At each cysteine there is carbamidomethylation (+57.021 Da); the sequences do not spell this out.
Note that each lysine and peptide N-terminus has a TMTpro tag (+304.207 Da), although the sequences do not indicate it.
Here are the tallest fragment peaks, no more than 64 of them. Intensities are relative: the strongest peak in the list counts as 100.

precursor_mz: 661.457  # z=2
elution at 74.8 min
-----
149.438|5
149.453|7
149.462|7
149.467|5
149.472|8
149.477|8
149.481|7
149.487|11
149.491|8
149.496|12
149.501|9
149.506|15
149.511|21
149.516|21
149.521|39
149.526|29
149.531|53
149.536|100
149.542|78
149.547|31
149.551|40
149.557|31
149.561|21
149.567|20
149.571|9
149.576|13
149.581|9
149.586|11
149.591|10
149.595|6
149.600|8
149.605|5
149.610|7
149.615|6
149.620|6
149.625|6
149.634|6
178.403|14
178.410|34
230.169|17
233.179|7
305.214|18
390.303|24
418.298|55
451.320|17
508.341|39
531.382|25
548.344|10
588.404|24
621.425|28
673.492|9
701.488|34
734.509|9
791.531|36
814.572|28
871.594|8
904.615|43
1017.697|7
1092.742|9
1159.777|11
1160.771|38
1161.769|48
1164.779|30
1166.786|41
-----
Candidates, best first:
* ILGLLGK (0.99)
PTMs: only the fixed ones; Elemental formula: C50[13C]14H114N10[15N]4O14; Monoisotopic mass: 1320.8990 Da; Intensity explained: 29%; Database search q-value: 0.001; Protein: AP-4 complex subunit epsilon-1 (AP4E1, Q9UPM8); Protein positions: 280-286; Species: Homo sapiens; Precursor neutral mass: 1320.899 Da; Order not shown by the fragments: none
Ions assigned: tag ion at 305.21, a1 at 390.30, b1 at 418.30, y1 at 451.32, y2 at 508.34, b2 at 531.38, b3 at 588.40, y3 at 621.43, a4 at 673.49, b4 at 701.49, y4 at 734.51, y5 at 791.53, b5 at 814.57, b6 at 871.59, y6 at 904.62

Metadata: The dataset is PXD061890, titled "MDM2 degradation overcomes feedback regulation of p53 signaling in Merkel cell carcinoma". Taxonomy: Homo sapiens. Protease used: trypsin. Spectra were acquired by HCD fragmentation; the instrument was Orbitrap Fusion Lumos.